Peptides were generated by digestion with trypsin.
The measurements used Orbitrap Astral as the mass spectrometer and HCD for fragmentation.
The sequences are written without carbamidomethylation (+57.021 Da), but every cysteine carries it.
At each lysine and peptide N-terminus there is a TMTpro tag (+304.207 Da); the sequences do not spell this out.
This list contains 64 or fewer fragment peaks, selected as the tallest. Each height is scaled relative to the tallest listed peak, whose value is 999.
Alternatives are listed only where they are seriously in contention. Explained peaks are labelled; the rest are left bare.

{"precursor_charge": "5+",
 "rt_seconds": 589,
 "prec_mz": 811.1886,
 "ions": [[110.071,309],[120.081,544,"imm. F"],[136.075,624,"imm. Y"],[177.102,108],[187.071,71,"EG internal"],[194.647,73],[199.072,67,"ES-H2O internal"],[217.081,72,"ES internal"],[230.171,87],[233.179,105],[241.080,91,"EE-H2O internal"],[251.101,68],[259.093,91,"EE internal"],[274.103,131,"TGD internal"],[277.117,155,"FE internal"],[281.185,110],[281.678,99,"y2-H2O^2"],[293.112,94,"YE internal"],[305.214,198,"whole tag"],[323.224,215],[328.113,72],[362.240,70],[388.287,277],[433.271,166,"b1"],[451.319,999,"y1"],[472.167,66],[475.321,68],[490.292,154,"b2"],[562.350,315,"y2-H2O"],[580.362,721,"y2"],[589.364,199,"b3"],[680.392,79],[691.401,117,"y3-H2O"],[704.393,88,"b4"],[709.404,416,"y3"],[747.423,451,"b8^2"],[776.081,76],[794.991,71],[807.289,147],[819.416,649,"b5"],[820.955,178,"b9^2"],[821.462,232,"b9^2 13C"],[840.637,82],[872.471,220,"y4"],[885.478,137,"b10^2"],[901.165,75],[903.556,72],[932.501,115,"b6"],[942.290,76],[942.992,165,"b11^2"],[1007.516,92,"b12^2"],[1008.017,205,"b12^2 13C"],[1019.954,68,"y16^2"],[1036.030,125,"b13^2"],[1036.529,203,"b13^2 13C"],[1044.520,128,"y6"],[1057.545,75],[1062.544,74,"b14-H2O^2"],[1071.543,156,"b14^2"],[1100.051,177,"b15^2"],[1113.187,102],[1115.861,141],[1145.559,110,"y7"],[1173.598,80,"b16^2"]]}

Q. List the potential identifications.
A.
* QGVDDIEKFEDEGAGFEESSETGDYEEK (99%)

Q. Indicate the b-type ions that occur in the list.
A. b1, b2, b3, b4, b5, b6, b8, b9, b10, b11, b12, b13, b14, b15 and b16.

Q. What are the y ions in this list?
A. y1, y2, y3, y4, y6, y7 and y16.

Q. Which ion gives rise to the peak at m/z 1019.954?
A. m/z 1019.954 corresponds to y16^2, i.e. the last 16 residues (GAGFEESSETGDYEEK), charge 2+.